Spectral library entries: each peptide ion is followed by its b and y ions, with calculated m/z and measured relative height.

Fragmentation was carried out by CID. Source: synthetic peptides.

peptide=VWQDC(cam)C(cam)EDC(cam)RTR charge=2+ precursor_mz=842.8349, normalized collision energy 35
```
- [276.1666, 0.02] <y2>
- [286.1550, 0.03] <b2>
- [414.2136, 0.04] <b3>
- [498.7029, 0.03] <y7(2+)>
- [529.2405, 0.07] <b4>
- [578.7183, 1.00] <y8(2+)>
- [592.2984, 0.71] <y4>
- [636.2318, 0.10] <y9(2+)>
- [689.2712, 0.07] <b5>
- [700.2610, 0.08] <y10(2+)>
- [705.2552, 0.03] <b10(2+)>
- [707.3253, 0.05] <y5>
- [755.7791, 0.07] <b11(2+)>
- [849.3018, 0.02] <b6>
- [978.3444, 0.05] <b7>
- [996.3986, 0.02] <y7>
- [1093.3713, 0.25] <b8>
- [1156.4292, 0.02] <y8>
- [1253.4020, 0.02] <b9>
- [1409.5032, 0.04] <b10>
- [1510.5508, 0.07] <b11>
```

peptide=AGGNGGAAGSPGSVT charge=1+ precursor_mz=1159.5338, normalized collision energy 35
```
- [460.2402, 0.34] <y5>
- [485.2103, 0.03] <b7>
- [547.2722, 0.11] <y6>
- [556.2474, 0.07] <b8>
- [604.2937, 0.06] <y7>
- [613.2689, 0.04] <b9>
- [675.3308, 0.21] <y8>
- [700.3009, 0.32] <b10>
- [746.3679, 0.04] <y9>
- [797.3536, 0.01] <b11>
- [803.3893, 0.08] <y10>
- [854.3751, 0.04] <b12>
- [860.4108, 0.14] <y11>
- [941.4072, 0.17] <b13>
- [974.4537, 0.02] <y12>
- [1031.4752, 0.18] <y13>
- [1040.4756, 1.00] <b14>
- [1088.4967, 0.04] <y14>
```

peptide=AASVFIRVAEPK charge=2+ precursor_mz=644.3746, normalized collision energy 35
```
- [230.1135, 0.01] <b3>
- [244.1656, 0.16] <y2>
- [329.1819, 0.02] <b4>
- [350.2110, 0.01] <y6(2+)>
- [373.2082, 0.01] <y3>
- [373.2214, 0.01] <b7(2+)>
- [406.7531, 0.01] <y7(2+)>
- [422.7556, 0.01] <b8(2+)>
- [444.2453, 0.02] <y4>
- [458.2742, 0.01] <b9(2+)>
- [476.2504, 0.01] <b5>
- [480.2873, 0.02] <y8(2+)>
- [522.7955, 0.02] <b10(2+)>
- [529.8215, 0.02] <y9(2+)>
- [543.3137, 0.02] <y5>
- [571.3218, 0.11] <b11(2+)>
- [573.3375, 0.09] <y10(2+)>
- [589.3344, 0.10] <b6>
- [608.8561, 0.03] <y11(2+)>
- [699.4148, 0.11] <y6>
- [745.4355, 0.02] <b7>
- [812.4988, 0.03] <y7>
- [844.5040, 0.02] <b8>
- [915.5411, 0.11] <b9>
- [959.5673, 0.08] <y8>
- [1044.5836, 1.00] <b10>
- [1058.6357, 0.01] <y9>
- [1141.6365, 0.01] <b11>
- [1145.6677, 0.01] <y10>
- [1216.7048, 0.01] <y11>
```

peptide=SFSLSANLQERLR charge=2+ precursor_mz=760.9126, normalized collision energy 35
```
- [235.1077, 0.24] <b2>
- [288.2030, 0.50] <y2>
- [322.1397, 0.41] <b3>
- [407.7483, 0.10] <y6(2+)>
- [435.2238, 0.07] <b4>
- [444.3041, 1.00] <y3>
- [464.7698, 0.15] <y7(2+)>
- [500.2883, 0.21] <y8(2+)>
- [522.2559, 0.09] <b5>
- [543.8044, 0.32] <y9(2+)>
- [573.3467, 0.16] <y4>
- [593.2930, 0.05] <b6>
- [643.8624, 0.69] <y11(2+)>
- [701.4053, 0.21] <y5>
- [707.3359, 0.12] <b7>
- [717.3966, 0.34] <y12(2+)>
- [814.4894, 0.20] <y6>
- [820.4199, 0.16] <b8>
- [928.5323, 0.21] <y7>
- [948.4785, 0.04] <b9>
- [999.5694, 0.24] <y8>
- [1077.5211, 0.12] <b10>
- [1086.6014, 0.33] <y9>
- [1199.6855, 0.05] <y10>
- [1233.6222, 0.49] <b11>
- [1286.7175, 0.06] <y11>
- [1346.7063, 0.64] <b12>
- [1433.7859, 0.01] <y12>
```

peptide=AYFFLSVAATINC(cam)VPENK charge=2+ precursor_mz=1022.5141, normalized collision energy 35
```
- [382.1761, 0.03] <b3>
- [390.1983, 0.02] <y3>
- [487.2511, 1.00] <y4>
- [529.2446, 0.04] <b4>
- [573.2846, 0.09] <y10(2+)>
- [586.3195, 0.11] <y5>
- [642.3286, 0.02] <b5>
- [658.3373, 0.03] <y12(2+)>
- [729.3607, 0.03] <b6>
- [746.3502, 0.10] <y6>
- [758.3954, 0.05] <y14(2+)>
- [828.4291, 0.07] <b7>
- [831.9296, 0.04] <y15(2+)>
- [860.3931, 0.52] <y7>
- [899.4662, 0.13] <b8>
- [905.4638, 0.10] <y16(2+)>
- [970.5033, 0.22] <b9>
- [973.4772, 0.17] <y8>
- [1071.5509, 0.05] <b10>
- [1074.5248, 0.24] <y9>
- [1145.5619, 0.22] <y10>
- [1184.6350, 0.09] <b11>
- [1216.5990, 0.28] <y11>
- [1298.6780, 0.08] <b12>
- [1315.6675, 0.06] <y12>
- [1402.6995, 0.04] <y13>
- [1458.7086, 0.09] <b13>
- [1515.7836, 0.03] <y14>
- [1557.7770, 0.62] <b14>
- [1662.8519, 0.02] <y15>
- [1783.8723, 0.03] <b16>
- [1809.9204, 0.01] <y16>
- [1897.9153, 0.05] <b17>
```

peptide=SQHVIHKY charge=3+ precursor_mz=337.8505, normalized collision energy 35
```
- [177.0820, 0.01] <b3(2+)>
- [182.0812, 0.06] <y1>
- [216.0979, 0.15] <b2>
- [224.1212, 0.04] <y3(2+)>
- [226.6162, 0.02] <b4(2+)>
- [283.1583, 0.05] <b5(2+)>
- [310.1761, 0.08] <y2>
- [330.1974, 0.08] <y5(2+)>
- [351.6877, 0.14] <b6(2+)>
- [353.1568, 0.05] <b3>
- [398.7269, 1.00] <y6(2+)>
- [415.7352, 0.15] <b7(2+)>
- [447.2350, 0.17] <y3>
- [452.2252, 0.05] <b4>
- [462.7561, 0.05] <y7(2+)>
- [560.3191, 0.05] <y4>
- [565.3093, 0.01] <b5>
- [659.3875, 0.01] <y5>
- [702.3682, 0.01] <b6>
```

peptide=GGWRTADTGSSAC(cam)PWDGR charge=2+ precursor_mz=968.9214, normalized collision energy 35
```
- [457.2306, 0.04] <b4>
- [495.2254, 0.02] <b10(2+)>
- [518.2192, 0.04] <y9(2+)>
- [533.2466, 0.01] <y4>
- [546.7300, 0.03] <y10(2+)>
- [574.2599, 0.01] <b12(2+)>
- [597.2538, 0.04] <y11(2+)>
- [629.3154, 0.07] <b6>
- [630.2994, 0.16] <y5>
- [654.2753, 0.04] <b13(2+)>
- [654.7673, 0.04] <y12(2+)>
- [690.2859, 0.10] <y13(2+)>
- [702.8017, 0.10] <b14(2+)>
- [744.3423, 1.00] <b7>
- [790.3301, 0.14] <y6>
- [795.8413, 0.06] <b15(2+)>
- [818.8603, 0.07] <y15(2+)>
- [845.3900, 0.15] <b8>
- [853.3548, 0.09] <b16(2+)>
- [861.3672, 0.14] <y7>
- [902.4115, 0.22] <b9>
- [911.8999, 0.26] <y16(2+)>
- [940.4106, 0.36] <y17(2+)>
- [948.3992, 0.21] <y8>
- [1035.4313, 0.05] <y9>
- [1076.4756, 0.02] <b11>
- [1092.4528, 0.10] <y10>
- [1147.5127, 0.04] <b12>
- [1193.5004, 0.93] <y11>
- [1307.5433, 0.08] <b13>
- [1308.5273, 0.08] <y12>
- [1480.6122, 0.11] <y14>
- [1705.7024, 0.91] <b16>
- [1762.7238, 0.06] <b17>
```

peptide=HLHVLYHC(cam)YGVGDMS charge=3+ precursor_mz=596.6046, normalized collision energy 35
```
- [237.0903, 0.14] <y2>
- [244.1424, 0.01] <b4(2+)>
- [251.1503, 0.08] <b2>
- [300.6844, 0.02] <b5(2+)>
- [352.1173, 0.02] <y3>
- [382.2161, 0.01] <b6(2+)>
- [388.2092, 0.01] <b3>
- [409.1388, 0.10] <y4>
- [450.7456, 0.05] <b7(2+)>
- [487.2776, 0.03] <b4>
- [508.2072, 0.05] <y5>
- [513.1944, 0.01] <y9(2+)>
- [530.7609, 0.08] <b8(2+)>
- [565.2286, 0.11] <y6>
- [600.3616, 0.04] <b5>
- [640.8033, 0.29] <b10(2+)>
- [651.2681, 0.02] <y11(2+)>
- [690.3375, 1.00] <b11(2+)>
- [700.8023, 0.01] <y12(2+)>
- [718.8483, 0.23] <b12(2+)>
- [728.2920, 0.02] <y7>
- [763.4250, 0.04] <b6>
- [769.3318, 0.01] <y13(2+)>
- [825.8738, 0.01] <y14(2+)>
- [888.3226, 0.01] <y8>
- [900.4839, 0.02] <b7>
- [1025.3815, 0.01] <y9>
- [1060.5145, 0.01] <b8>
- [1188.4448, 0.01] <y10>
- [1223.5779, 0.01] <b9>
- [1280.5994, 0.01] <b10>
- [1301.5289, 0.02] <y11>
```

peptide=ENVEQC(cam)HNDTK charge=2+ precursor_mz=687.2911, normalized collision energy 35
```
- [244.0928, 0.06] <b2>
- [248.1605, 0.57] <y2>
- [363.1874, 0.07] <y3>
- [472.2038, 0.07] <b4>
- [477.2303, 0.19] <y4>
- [516.2142, 0.20] <y8(2+)>
- [565.7484, 0.18] <y9(2+)>
- [600.2624, 0.14] <b5>
- [614.2384, 0.26] <b10(2+)>
- [614.2892, 0.26] <y5>
- [774.3199, 0.31] <y6>
- [897.3519, 0.28] <b7>
- [902.3785, 0.41] <y7>
- [1011.3949, 0.04] <b8>
- [1031.4211, 0.43] <y8>
- [1126.4218, 1.00] <b9>
- [1130.4895, 0.05] <y9>
- [1227.4695, 0.08] <b10>
- [1244.5325, 0.01] <y10>
```

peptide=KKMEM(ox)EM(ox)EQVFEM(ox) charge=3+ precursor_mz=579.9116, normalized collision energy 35
```
- [166.0532, 0.05] <y1>
- [257.1972, 0.01] <b2>
- [259.1438, 0.03] <b4(2+)>
- [295.0958, 0.05] <y2>
- [388.2377, 0.02] <b3>
- [397.1828, 0.01] <b6(2+)>
- [442.1642, 0.07] <y3>
- [470.7005, 0.02] <b7(2+)>
- [517.2803, 0.02] <b4>
- [535.2218, 0.03] <b8(2+)>
- [541.2327, 0.03] <y4>
- [599.2510, 0.04] <b9(2+)>
- [648.7853, 0.30] <b10(2+)>
- [664.3157, 0.01] <b5>
- [669.2913, 0.01] <y5>
- [722.3195, 0.57] <b11(2+)>
- [786.8408, 1.00] <b12(2+)>
- [793.3583, 0.01] <b6>
- [798.3339, 0.01] <y6>
- [805.3163, 0.07] <y12(2+)>
- [940.3937, 0.01] <b7>
- [945.3693, 0.01] <y7>
- [1074.4119, 0.01] <y8>
- [1197.4949, 0.01] <b9>
```

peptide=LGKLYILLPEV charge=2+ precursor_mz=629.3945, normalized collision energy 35
```
- [247.1288, 0.01] <y2>
- [288.1812, 0.01] <b5(2+)>
- [299.2078, 0.01] <b3>
- [344.1816, 0.76] <y3>
- [401.2653, 0.01] <b7(2+)>
- [412.2918, 0.03] <b4>
- [457.2657, 0.32] <y4>
- [506.3337, 0.01] <b9(2+)>
- [544.3417, 0.02] <y9(2+)>
- [570.3497, 0.26] <y5>
- [575.3552, 0.12] <b5>
- [683.4338, 0.09] <y6>
- [688.4392, 0.19] <b6>
- [801.5233, 0.35] <b7>
- [846.4971, 0.03] <y7>
- [914.6074, 1.00] <b8>
- [959.5812, 0.02] <y8>
- [1011.6601, 0.02] <b9>
- [1087.6761, 0.01] <y9>
- [1140.7028, 0.01] <b10>
- [1144.6976, 0.01] <y10>
```

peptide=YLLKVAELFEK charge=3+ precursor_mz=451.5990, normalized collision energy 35
```
- [147.1128, 0.01] <y1>
- [212.1155, 0.01] <y3(2+)>
- [259.6705, 0.01] <b4(2+)>
- [268.6576, 0.02] <y4(2+)>
- [276.1554, 0.01] <y2>
- [277.1547, 0.21] <b2>
- [309.2047, 0.01] <b5(2+)>
- [333.1789, 0.01] <y5(2+)>
- [344.7232, 0.02] <b6(2+)>
- [368.6974, 0.01] <y6(2+)>
- [390.2387, 0.01] <b3>
- [409.2445, 0.03] <b7(2+)>
- [418.2316, 0.01] <y7(2+)>
- [423.2238, 0.09] <y3>
- [465.7866, 0.01] <b8(2+)>
- [482.2791, 0.08] <y8(2+)>
- [518.3337, 0.01] <b4>
- [536.3079, 0.07] <y4>
- [538.8212, 1.00] <y9(2+)>
- [539.3208, 0.66] <b9(2+)>
- [595.3632, 0.31] <y10(2+)>
- [603.8421, 0.01] <b10(2+)>
- [617.4021, 0.01] <b5>
- [665.3505, 0.04] <y5>
- [688.4392, 0.01] <b6>
- [736.3876, 0.02] <y6>
- [817.4818, 0.03] <b7>
- [835.4560, 0.06] <y7>
- [930.5659, 0.01] <b8>
- [963.5510, 0.01] <y8>
- [1076.6350, 0.01] <y9>
- [1077.6343, 0.01] <b9>
```